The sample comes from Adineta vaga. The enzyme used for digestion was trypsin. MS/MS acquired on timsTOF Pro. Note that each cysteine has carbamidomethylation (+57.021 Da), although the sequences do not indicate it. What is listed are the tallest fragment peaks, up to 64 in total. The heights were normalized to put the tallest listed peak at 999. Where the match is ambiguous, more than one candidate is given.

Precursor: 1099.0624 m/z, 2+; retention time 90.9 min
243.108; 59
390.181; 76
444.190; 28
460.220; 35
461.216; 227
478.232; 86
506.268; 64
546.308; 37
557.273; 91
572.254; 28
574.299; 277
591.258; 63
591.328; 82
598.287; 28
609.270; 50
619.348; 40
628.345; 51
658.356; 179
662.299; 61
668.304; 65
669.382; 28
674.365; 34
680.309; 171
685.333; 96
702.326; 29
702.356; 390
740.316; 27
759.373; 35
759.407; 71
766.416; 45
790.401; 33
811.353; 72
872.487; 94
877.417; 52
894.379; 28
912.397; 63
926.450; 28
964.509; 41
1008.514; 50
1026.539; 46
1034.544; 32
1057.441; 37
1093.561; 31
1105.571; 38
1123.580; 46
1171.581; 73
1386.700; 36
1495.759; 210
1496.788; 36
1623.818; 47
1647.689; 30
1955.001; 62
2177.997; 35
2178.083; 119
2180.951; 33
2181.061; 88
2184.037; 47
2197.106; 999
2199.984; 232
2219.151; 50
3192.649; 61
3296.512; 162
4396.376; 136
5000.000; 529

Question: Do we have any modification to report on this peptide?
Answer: No, none.

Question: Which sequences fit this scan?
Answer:
  NQFALQPQVYNQFLDIMK (99%)

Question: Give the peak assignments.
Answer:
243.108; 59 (b(2))
390.181; 76 (b(3))
444.190; 28 (b(4)-NH3)
460.220; 35 (?)
461.216; 227 (b(4))
478.232; 86 (?)
506.268; 64 (y(4))
546.308; 37 (?)
557.273; 91 (b(5)-NH3)
572.254; 28 (?)
574.299; 277 (b(5))
591.258; 63 (?)
591.328; 82 (?)
598.287; 28 (?)
609.270; 50 (?)
619.348; 40 (y(5))
628.345; 51 (?)
658.356; 179 (?)
662.299; 61 (?)
668.304; 65 (?)
669.382; 28 (?)
674.365; 34 (a(6))
680.309; 171 (?)
685.333; 96 (b(6)-NH3)
702.326; 29 (?)
702.356; 390 (b(6))
740.316; 27 (?)
759.373; 35 (?)
759.407; 71 (?)
766.416; 45 (y(6))
790.401; 33 (?)
811.353; 72 (?)
872.487; 94 (?)
877.417; 52 (?)
894.379; 28 (?)
912.397; 63 (?)
926.450; 28 (?)
964.509; 41 (?)
1008.514; 50 (y(8))
1026.539; 46 (b(9))
1034.544; 32 (?)
1057.441; 37 (?)
1093.561; 31 (?)
1105.571; 38 (?)
1123.580; 46 (?)
1171.581; 73 (y(9))
1386.700; 36 (?)
1495.759; 210 (y(12))
1496.788; 36 (?)
1623.818; 47 (y(13))
1647.689; 30 (?)
1955.001; 62 (y(16))
2177.997; 35 (?)
2178.083; 119 (?)
2180.951; 33 (?)
2181.061; 88 (?)
2184.037; 47 (?)
2197.106; 999 (p)
2199.984; 232 (?)
2219.151; 50 (?)
3192.649; 61 (?)
3296.512; 162 (?)
4396.376; 136 (?)
5000.000; 529 (?)
Probably mixed in: ATYAAMAMTYSYLTPDLWK [z=2] - b(5) 478.23, b(6) 609.27, y(5) 658.36, b(7) 680.31, y(6) 759.41, b(8) 811.35, y(7) 872.49, b(9) 912.40, y(11) 1386.70